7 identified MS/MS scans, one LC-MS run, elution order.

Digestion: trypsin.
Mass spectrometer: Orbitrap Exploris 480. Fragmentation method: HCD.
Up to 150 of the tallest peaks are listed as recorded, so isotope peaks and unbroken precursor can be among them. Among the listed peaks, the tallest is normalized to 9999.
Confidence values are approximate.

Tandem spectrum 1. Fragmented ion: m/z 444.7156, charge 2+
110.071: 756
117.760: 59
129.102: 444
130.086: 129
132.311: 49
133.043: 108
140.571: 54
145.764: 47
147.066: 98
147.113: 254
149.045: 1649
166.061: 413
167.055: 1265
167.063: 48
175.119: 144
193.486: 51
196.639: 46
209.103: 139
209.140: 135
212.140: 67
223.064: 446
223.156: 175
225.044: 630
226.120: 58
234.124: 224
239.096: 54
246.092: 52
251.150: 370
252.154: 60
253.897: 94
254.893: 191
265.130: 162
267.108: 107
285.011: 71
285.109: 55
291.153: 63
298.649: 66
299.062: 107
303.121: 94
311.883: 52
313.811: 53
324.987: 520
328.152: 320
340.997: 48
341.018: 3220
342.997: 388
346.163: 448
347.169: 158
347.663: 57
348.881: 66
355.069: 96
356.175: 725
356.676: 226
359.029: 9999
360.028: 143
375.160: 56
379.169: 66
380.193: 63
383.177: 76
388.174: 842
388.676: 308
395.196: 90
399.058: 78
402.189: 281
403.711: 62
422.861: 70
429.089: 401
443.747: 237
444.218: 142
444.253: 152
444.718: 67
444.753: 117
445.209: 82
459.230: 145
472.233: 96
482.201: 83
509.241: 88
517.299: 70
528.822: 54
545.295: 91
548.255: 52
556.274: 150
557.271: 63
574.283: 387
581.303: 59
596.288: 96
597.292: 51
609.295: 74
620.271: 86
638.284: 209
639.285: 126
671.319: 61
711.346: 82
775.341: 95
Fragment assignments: 110.071 -> imm(H), 129.102 -> y1-H2O+, 130.086 -> y1-NH3+, 147.113 -> y1+, 223.156 -> a2+, 251.150 -> b2+, 252.154 -> b2+ M+1, 356.175 -> y6-CH4SO++, 356.676 -> y6-CH4SO++ M+1, 379.169 -> y6-H2O++, 380.193 -> b3+, 388.174 -> y6++, 388.676 -> y6++ M+1, 395.196 -> y3+, 444.718 -> p++, 509.241 -> y4+, 574.283 -> y5-CH4SO+, 620.271 -> y5-H2O+, 638.284 -> y5+, 639.285 -> y5+ M+1, 711.346 -> y6-CH4SO+, 775.341 -> y6+
Peptide call: IHENTM[Oxidation]K (highly likely, 90%)
Chemical formula: C36H61N11O13S | Stretches of unproven order: T5-M6

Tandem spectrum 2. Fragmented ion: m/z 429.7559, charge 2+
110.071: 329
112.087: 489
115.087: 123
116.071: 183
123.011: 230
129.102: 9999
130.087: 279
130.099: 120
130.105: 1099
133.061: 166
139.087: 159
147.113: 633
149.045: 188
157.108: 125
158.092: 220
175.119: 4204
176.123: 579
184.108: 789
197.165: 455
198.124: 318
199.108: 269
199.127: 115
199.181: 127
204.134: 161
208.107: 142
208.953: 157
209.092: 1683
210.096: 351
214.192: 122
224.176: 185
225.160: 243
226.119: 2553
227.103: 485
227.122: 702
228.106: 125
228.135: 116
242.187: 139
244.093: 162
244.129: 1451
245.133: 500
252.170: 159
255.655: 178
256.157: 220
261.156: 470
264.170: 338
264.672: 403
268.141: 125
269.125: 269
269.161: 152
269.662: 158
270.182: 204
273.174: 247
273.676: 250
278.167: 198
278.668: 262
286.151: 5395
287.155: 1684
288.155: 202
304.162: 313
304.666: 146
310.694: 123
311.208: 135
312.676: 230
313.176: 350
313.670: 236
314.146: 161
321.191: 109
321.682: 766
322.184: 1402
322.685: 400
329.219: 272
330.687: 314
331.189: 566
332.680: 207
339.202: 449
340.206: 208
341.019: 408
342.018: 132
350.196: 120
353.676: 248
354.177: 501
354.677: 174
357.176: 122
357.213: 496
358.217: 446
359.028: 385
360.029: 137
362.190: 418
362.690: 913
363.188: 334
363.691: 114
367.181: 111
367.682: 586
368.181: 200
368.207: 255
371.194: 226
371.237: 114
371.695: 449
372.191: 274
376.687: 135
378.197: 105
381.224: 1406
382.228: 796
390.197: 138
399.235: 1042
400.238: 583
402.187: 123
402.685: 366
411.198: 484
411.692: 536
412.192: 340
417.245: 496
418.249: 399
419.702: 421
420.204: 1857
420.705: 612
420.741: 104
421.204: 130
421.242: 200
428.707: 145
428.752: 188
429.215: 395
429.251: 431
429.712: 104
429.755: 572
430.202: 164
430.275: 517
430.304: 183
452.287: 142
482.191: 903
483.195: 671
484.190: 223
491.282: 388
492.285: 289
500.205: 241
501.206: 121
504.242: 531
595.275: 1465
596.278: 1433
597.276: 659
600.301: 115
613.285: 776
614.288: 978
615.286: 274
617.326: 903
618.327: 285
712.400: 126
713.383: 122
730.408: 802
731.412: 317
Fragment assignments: 129.102 -> y1-H2O+, 130.087 -> y1-NH3+, 130.105 -> y1-H2O+ M+1, 147.113 -> y1+, 214.192 -> a2+, 224.176 -> b2-H2O+, 225.160 -> b2-NH3+, 242.187 -> b2+, 244.129 -> y2-NH3+, 245.133 -> y2-NH3+ M+1, 261.156 -> y2+, 372.191 -> y3-H2O+, 390.197 -> y3+, 421.242 -> p-NH3++, 429.755 -> p++, 452.287 -> b4-NH3+, 504.242 -> y4+, 600.301 -> y5-NH3+, 617.326 -> y5+, 618.327 -> y5+ M+1, 712.400 -> b6+, 713.383 -> y6-NH3+, 730.408 -> y6+, 731.412 -> y6+ M+1
Peptide call: KLLNENK (highly likely, 90%)
Chemical formula: C37H67N11O12 | Stretches of unproven order: none

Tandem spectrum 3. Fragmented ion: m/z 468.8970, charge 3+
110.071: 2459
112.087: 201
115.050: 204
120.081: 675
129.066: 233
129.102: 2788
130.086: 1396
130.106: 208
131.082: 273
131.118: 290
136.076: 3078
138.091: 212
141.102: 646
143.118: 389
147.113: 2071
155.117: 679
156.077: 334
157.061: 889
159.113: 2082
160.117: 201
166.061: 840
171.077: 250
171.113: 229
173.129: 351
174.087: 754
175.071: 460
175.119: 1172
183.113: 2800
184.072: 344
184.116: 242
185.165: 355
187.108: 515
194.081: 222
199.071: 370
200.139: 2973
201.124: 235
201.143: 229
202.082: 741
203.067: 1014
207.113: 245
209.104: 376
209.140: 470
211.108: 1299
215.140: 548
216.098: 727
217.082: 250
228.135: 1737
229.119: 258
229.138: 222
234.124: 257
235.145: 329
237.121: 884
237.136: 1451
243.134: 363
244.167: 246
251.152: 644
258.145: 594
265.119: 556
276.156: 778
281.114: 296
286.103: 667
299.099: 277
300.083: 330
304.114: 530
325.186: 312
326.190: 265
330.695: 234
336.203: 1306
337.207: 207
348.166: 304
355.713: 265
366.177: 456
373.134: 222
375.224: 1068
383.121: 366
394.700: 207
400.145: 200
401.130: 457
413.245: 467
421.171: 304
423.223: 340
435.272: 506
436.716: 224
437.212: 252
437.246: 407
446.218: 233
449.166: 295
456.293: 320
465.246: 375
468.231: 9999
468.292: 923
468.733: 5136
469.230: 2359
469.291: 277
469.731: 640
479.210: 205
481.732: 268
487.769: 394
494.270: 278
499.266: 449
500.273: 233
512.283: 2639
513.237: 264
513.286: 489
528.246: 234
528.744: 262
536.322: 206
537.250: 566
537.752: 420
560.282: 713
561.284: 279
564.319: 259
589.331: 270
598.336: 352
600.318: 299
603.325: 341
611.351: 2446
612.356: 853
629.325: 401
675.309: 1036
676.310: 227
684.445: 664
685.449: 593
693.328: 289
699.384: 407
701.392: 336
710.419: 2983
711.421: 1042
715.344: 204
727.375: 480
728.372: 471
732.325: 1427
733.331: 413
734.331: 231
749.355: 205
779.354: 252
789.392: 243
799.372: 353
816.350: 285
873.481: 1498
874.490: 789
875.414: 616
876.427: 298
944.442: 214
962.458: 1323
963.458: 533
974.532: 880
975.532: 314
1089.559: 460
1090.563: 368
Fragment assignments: 110.071 -> imm(H), 120.081 -> imm(F), 129.102 -> y1-H2O+, 130.086 -> y1-NH3+, 130.106 -> y1-H2O+ M+1, 147.113 -> y1+, 200.139 -> a2+, 201.143 -> a2+ M+1, 211.108 -> b2-NH3+, 228.135 -> b2+, 229.138 -> b2+ M+1, 258.145 -> y2-H2O+, 276.156 -> y2+, 366.177 -> IDH internal, 394.700 -> y6++, 423.223 -> y3+, 481.732 -> y8++, 537.250 -> y9-NH3++, 537.752 -> y9-NH3++ M+1, 560.282 -> y4+, 561.284 -> y4+ M+1, 675.309 -> y5+, 676.310 -> y5+ M+1, 944.442 -> y8-H2O+, 962.458 -> y8+, 963.458 -> y8+ M+1
Peptide call: NLSQSSIDHFEK (almost certain, 99%)
Chemical formula: C60H93N17O22 | Stretches of unproven order: N1-L2, S3-Q4

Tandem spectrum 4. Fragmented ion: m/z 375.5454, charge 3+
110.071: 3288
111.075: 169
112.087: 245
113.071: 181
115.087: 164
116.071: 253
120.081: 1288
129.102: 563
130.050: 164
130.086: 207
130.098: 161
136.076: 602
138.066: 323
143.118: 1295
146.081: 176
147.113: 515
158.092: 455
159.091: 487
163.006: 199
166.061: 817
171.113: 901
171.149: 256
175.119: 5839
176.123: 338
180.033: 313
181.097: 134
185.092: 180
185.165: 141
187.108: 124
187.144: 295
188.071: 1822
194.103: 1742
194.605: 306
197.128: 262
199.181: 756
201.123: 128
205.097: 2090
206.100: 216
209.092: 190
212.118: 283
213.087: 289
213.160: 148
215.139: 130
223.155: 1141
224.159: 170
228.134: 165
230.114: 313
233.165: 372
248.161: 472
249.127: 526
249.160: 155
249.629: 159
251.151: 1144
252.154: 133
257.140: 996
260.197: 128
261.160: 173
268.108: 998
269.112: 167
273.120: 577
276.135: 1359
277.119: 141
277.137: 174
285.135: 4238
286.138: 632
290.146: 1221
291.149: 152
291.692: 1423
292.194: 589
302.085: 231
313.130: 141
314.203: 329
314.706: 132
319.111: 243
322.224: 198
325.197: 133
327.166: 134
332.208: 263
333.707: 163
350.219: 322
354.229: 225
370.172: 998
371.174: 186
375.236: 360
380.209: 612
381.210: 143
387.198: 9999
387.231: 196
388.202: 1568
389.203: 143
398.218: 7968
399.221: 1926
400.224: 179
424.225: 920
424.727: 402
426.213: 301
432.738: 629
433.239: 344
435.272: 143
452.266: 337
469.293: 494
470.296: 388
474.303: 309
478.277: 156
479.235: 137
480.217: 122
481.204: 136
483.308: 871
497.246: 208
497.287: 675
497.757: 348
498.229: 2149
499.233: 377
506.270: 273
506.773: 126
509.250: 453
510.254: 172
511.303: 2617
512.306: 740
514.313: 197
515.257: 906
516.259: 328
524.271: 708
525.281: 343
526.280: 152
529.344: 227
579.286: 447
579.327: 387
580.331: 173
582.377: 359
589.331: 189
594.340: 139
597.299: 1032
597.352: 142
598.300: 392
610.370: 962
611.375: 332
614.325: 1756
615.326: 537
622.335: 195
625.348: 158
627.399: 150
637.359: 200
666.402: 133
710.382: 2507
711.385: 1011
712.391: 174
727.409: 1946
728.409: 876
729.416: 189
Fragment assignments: 110.071 -> imm(H), 111.075 -> imm(H) M+1, 112.087 -> imm(R-NH3), 120.081 -> imm(F), 158.092 -> y1-NH3+, 175.119 -> y1+, 176.123 -> y1+ M+1, 185.092 -> PD-CO internal, 185.165 -> IV-CO internal, 194.103 -> y3++, 194.605 -> y3++ M+1, 213.087 -> PD internal, 213.160 -> IV internal, 223.155 -> HI-CO internal, 224.159 -> HI-CO internal M+1, 228.134 -> VQ internal, 233.165 -> a2+, 249.127 -> y4-H2O++, 249.629 -> y4-H2O++ M+1, 251.151 -> HI internal, 252.154 -> HI internal M+1, 257.140 -> FH-CO internal, 261.160 -> b2+, 273.120 -> y2-NH3+, 285.135 -> FH internal, 286.138 -> FH internal M+1, 290.146 -> y2+, 291.149 -> y2+ M+1, 350.219 -> HIV internal, 370.172 -> y3-NH3+, 371.174 -> y3-NH3+ M+1, 380.209 -> b3-H2O+, 381.210 -> b3-H2O+ M+1, 387.198 -> y3+, 388.202 -> y3+ M+1, 389.203 -> y3+ M+2, 398.218 -> b3+, 399.221 -> b3+ M+1, 400.224 -> b3+ M+2, 424.225 -> y7-NH3++, 424.727 -> y7-NH3++ M+1, 432.738 -> y7++, 433.239 -> y7++ M+1, 478.277 -> HIVQ internal, 483.308 -> a4+, 497.246 -> y4-H2O+, 497.287 -> FHIV internal, 497.757 -> y8-NH3++, 498.229 -> y4-NH3+, 499.233 -> y4-NH3+ M+1, 506.270 -> y8++, 506.773 -> y8++ M+1, 511.303 -> b4+, 512.306 -> b4+ M+1, 515.257 -> y4+, 516.259 -> y4+ M+1, 582.377 -> a5+, 597.299 -> y5-NH3+, 598.300 -> y5-NH3+ M+1, 610.370 -> b5+, 611.375 -> b5+ M+1, 614.325 -> y5+, 615.326 -> y5+ M+1, 710.382 -> y6-NH3+, 711.385 -> y6-NH3+ M+1, 712.391 -> y6-NH3+ M+2, 727.409 -> y6+, 728.409 -> y6+ M+1, 729.416 -> y6+ M+2
Peptide call: LFHIVQPDR (almost certain, 99%)
Chemical formula: C52H81N15O13 | Stretches of unproven order: none

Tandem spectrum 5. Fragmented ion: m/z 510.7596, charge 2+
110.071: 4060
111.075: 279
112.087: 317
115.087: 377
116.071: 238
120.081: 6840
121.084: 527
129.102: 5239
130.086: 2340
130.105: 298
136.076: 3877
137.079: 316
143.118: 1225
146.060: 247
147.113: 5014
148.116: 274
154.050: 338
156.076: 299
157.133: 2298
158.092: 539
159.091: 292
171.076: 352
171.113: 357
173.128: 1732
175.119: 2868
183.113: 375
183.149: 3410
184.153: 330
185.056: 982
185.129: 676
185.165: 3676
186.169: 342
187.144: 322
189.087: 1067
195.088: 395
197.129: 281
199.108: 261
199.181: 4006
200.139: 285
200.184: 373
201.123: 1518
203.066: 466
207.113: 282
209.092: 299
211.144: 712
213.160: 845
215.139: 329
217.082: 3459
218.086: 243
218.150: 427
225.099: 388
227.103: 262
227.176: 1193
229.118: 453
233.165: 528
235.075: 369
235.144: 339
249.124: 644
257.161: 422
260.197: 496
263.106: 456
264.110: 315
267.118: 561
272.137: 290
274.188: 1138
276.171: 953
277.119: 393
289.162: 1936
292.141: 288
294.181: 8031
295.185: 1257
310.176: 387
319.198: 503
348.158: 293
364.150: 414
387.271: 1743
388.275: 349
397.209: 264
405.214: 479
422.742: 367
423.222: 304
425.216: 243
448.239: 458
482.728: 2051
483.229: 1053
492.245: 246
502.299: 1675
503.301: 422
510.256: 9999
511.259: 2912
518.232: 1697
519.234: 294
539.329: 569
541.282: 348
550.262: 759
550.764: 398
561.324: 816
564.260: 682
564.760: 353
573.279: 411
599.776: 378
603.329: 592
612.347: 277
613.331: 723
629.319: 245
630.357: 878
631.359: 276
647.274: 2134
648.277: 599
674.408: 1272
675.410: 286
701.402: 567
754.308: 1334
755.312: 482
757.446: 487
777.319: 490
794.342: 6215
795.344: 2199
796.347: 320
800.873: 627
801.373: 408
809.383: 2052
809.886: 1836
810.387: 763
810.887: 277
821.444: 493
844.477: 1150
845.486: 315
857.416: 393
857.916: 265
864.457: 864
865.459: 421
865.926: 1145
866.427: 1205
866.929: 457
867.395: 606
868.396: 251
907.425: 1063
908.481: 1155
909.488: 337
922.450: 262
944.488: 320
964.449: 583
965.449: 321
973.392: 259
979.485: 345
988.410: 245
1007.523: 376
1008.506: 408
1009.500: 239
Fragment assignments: 112.087 -> imm(R-NH3), 120.081 -> imm(F), 121.084 -> imm(F) M+1, 158.092 -> y1-NH3+, 175.119 -> y1+, 199.181 -> a2+, 200.184 -> a2+ M+1, 227.176 -> b2+, 272.137 -> y2-NH3+, 289.162 -> y2+, 518.232 -> y4+, 519.234 -> y4+ M+1, 647.274 -> y5+, 648.277 -> y5+ M+1, 777.319 -> y6-NH3+, 794.342 -> y6+, 795.344 -> y6+ M+1, 796.347 -> y6+ M+2, 907.425 -> y7+
Peptide call: LLFENDNR (almost certain, 99%)
Chemical formula: C44H69N13O15 | Stretches of unproven order: N5-D6

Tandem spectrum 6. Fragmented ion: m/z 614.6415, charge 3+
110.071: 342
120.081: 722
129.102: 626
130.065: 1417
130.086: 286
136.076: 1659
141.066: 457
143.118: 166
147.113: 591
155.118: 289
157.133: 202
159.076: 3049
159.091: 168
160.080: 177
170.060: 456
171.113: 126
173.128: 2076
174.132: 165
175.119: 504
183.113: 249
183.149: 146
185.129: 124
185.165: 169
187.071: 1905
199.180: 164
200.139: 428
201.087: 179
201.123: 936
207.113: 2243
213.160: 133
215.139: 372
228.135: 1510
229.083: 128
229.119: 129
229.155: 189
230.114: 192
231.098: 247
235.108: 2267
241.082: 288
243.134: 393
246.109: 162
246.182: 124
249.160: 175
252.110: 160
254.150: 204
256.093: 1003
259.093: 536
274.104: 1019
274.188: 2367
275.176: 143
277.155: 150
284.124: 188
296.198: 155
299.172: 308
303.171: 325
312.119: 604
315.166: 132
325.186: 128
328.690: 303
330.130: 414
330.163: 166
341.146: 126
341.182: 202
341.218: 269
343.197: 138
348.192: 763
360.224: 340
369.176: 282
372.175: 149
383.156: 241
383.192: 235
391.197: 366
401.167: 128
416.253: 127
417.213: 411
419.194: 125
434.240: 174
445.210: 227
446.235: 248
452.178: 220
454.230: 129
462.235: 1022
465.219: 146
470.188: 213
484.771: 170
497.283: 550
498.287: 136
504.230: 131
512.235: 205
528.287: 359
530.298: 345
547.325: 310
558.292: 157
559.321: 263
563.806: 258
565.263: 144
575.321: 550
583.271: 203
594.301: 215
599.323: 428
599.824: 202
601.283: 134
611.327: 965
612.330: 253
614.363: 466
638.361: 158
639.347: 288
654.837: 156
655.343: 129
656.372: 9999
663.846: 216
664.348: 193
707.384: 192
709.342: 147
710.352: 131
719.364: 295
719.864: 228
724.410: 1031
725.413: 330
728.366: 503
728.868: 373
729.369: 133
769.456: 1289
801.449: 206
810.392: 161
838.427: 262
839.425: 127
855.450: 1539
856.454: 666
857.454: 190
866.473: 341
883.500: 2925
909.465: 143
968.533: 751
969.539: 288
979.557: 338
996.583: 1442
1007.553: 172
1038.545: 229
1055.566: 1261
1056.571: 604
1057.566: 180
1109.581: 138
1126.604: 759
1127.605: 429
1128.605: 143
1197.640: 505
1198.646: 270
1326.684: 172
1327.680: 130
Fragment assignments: 110.071 -> imm(H), 129.102 -> y1-H2O+, 130.086 -> y1-NH3+, 147.113 -> y1+, 159.076 -> a2+, 160.080 -> a2+ M+1, 187.071 -> b2+, 229.155 -> y2-NH3+, 230.114 -> AAS internal, 246.109 -> a3+, 246.182 -> y2+, 256.093 -> b3-H2O+, 274.104 -> b3+, 312.119 -> EEA-H2O internal, 330.130 -> EEA internal, 330.163 -> SIE internal, 343.197 -> y3-NH3+, 360.224 -> y3+, 369.176 -> b4-H2O+, 372.175 -> IEE internal, 401.167 -> EEAA internal, 465.219 -> NHNV internal, 484.771 -> y8++, 497.283 -> y4+, 498.287 -> y4+ M+1, 528.287 -> y9++, 563.806 -> y10++, 594.301 -> y5-NH3+, 599.323 -> y11++, 599.824 -> y11++ M+1, 611.327 -> y5+, 612.330 -> y5+ M+1, 654.837 -> y12-H2O++, 655.343 -> y12-H2O++ M+1, 663.846 -> y12++, 664.348 -> y12++ M+1, 707.384 -> y6-NH3+, 719.364 -> y13-H2O++, 719.864 -> y13-H2O++ M+1, 724.410 -> y6+, 725.413 -> y6+ M+1, 728.366 -> y13++, 728.868 -> y13++ M+1, 729.369 -> y13++ M+2, 838.427 -> y7-NH3+, 839.425 -> y7-NH3+ M+1, 855.450 -> y7+, 856.454 -> y7+ M+1, 857.454 -> y7+ M+2, 968.533 -> y8+, 969.539 -> y8+ M+1, 1038.545 -> y9-NH3+, 1055.566 -> y9+, 1056.571 -> y9+ M+1, 1057.566 -> y9+ M+2, 1109.581 -> y10-NH3+, 1126.604 -> y10+, 1127.605 -> y10+ M+1, 1128.605 -> y10+ M+2, 1197.640 -> y11+, 1198.646 -> y11+ M+1, 1326.684 -> y12+, 1327.680 -> y12+ M+1
Peptide call: DASIEEAASLMINHNVK (almost certain, 99%)
Chemical formula: C77H128N22O28S | Stretches of unproven order: D1-A2

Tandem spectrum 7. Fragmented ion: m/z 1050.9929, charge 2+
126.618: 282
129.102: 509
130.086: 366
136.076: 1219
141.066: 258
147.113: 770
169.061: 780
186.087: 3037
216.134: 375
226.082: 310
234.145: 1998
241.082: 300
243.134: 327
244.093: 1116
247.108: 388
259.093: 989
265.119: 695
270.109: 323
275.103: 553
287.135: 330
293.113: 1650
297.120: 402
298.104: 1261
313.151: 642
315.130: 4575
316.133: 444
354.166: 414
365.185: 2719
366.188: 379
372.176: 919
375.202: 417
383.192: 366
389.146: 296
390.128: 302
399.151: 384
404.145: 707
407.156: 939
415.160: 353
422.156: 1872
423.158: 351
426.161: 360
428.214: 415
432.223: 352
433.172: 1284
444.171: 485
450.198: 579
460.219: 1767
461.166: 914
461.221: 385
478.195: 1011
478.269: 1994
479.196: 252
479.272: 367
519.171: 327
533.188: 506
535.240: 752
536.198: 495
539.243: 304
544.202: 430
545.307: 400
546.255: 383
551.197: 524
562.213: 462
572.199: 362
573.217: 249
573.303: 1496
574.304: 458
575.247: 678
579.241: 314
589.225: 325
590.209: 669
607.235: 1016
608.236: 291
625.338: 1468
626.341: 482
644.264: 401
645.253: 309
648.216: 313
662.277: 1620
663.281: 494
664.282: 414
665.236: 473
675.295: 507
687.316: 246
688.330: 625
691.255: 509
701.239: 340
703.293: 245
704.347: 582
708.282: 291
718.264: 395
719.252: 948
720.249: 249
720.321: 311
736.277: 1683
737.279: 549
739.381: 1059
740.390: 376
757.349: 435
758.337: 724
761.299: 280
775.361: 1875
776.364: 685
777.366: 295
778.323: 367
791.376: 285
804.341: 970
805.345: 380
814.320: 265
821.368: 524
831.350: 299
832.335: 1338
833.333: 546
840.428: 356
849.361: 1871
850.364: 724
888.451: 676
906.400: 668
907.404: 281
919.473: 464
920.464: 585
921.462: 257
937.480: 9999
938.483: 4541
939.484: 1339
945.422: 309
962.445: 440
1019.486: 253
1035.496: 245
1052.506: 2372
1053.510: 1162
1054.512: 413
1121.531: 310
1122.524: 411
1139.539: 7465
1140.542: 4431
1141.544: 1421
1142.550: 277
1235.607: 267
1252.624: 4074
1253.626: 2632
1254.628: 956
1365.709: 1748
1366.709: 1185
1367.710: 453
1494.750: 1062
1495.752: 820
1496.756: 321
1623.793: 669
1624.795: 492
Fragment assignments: 129.102 -> y1-H2O+, 130.086 -> y1-NH3+, 136.076 -> imm(Y), 147.113 -> y1+, 169.061 -> b2-NH3+, 186.087 -> b2+, 216.134 -> y2-H2O+, 226.082 -> NE-H2O internal, 234.145 -> y2+, 241.082 -> EE-H2O internal, 243.134 -> EL internal, 244.093 -> NE internal, 259.093 -> EE internal, 265.119 -> EY-CO internal, 275.103 -> EY-H2O internal, 287.135 -> a3+, 293.113 -> EY internal, 297.120 -> b3-H2O+, 298.104 -> b3-NH3+, 313.151 -> PTN internal, 315.130 -> b3+, 316.133 -> b3+ M+1, 354.166 -> EEL-H2O internal, 365.185 -> y3+, 366.188 -> y3+ M+1, 372.176 -> EEL internal, 375.202 -> NFI internal, 389.146 -> NEY-H2O internal, 404.145 -> EYE-H2O internal, 407.156 -> NEY internal, 422.156 -> EYE internal, 423.158 -> EYE internal M+1, 450.198 -> a4+, 460.219 -> PTNF internal, 461.166 -> b4-NH3+, 461.221 -> PTNF internal M+1, 478.195 -> b4+, 478.269 -> y4+, 479.196 -> b4+ M+1, 479.272 -> y4+ M+1, 535.240 -> YEEL internal, 536.198 -> NEYE internal, 551.197 -> EYEE internal, 573.303 -> PTNFI internal, 574.304 -> PTNFI internal M+1, 579.241 -> a5+, 589.225 -> b5-H2O+, 590.209 -> b5-NH3+, 607.235 -> b5+, 608.236 -> b5+ M+1, 625.338 -> y5+, 626.341 -> y5+ M+1, 704.347 -> PTNFIM internal, 708.282 -> a6+, 718.264 -> b6-H2O+, 719.252 -> b6-NH3+, 736.277 -> b6+, 737.279 -> b6+ M+1, 739.381 -> y6+, 740.390 -> y6+ M+1, 821.368 -> a7+, 831.350 -> b7-H2O+, 832.335 -> b7-NH3+, 833.333 -> b7-NH3+ M+1, 840.428 -> y7+, 849.361 -> b7+, 850.364 -> b7+ M+1, 919.473 -> y8-H2O+, 937.480 -> y8+, 938.483 -> y8+ M+1, 939.484 -> y8+ M+2, 945.422 -> b8-NH3+, 962.445 -> b8+, 1121.531 -> y10-H2O+, 1139.539 -> y10+, 1140.542 -> y10+ M+1, 1141.544 -> y10+ M+2, 1142.550 -> y10+ M+3, 1235.607 -> y11-NH3+, 1252.624 -> y11+, 1253.626 -> y11+ M+1, 1254.628 -> y11+ M+2, 1365.709 -> y12+, 1366.709 -> y12+ M+1, 1367.710 -> y12+ M+2, 1494.750 -> y13+, 1495.752 -> y13+ M+1, 1496.756 -> y13+ M+2, 1623.793 -> y14+, 1624.795 -> y14+ M+1
Peptide call: ANEYEELISDPTNFIMSK (almost certain, 99%)
Chemical formula: C92H141N21O33S | Stretches of unproven order: A1-N2, S9-D10